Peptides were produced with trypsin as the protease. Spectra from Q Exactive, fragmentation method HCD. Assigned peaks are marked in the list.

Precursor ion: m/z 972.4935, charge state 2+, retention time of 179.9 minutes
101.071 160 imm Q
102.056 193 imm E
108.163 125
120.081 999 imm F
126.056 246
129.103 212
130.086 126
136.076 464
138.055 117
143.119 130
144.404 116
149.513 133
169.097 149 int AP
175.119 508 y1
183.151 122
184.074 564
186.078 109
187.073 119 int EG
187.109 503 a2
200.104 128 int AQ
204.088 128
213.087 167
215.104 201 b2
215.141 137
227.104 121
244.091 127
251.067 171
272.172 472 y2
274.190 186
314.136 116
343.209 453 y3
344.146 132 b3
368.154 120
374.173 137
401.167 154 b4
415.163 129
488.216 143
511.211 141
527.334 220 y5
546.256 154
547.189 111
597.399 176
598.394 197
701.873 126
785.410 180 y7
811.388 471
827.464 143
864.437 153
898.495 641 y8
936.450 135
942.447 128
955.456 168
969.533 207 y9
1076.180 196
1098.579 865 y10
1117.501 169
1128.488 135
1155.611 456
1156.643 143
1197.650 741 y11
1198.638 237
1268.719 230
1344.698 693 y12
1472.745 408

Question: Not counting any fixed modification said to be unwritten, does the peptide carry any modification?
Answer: No, there is none to report.

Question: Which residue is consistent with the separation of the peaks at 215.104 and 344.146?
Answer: Measured gap 129.042 versus residue mass 129.043: a match to glutamate (E).

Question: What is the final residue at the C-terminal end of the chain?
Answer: Arginine, i.e. R.

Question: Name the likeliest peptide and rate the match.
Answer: DVEGAQFVEALEEALAPR (secure)